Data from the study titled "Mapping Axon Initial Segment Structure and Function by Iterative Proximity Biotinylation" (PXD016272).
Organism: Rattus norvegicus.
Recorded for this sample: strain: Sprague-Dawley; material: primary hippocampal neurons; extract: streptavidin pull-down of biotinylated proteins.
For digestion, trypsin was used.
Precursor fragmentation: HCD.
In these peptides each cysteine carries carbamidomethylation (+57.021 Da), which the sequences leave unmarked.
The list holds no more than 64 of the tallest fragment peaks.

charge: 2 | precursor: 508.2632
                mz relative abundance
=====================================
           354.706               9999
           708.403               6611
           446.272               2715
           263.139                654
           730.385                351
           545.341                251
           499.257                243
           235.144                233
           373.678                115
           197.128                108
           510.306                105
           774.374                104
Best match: QLEDNIQR
Confidence: low, 60%
What each peak is: 499.257 is precursor-18^2 | 774.374 is y6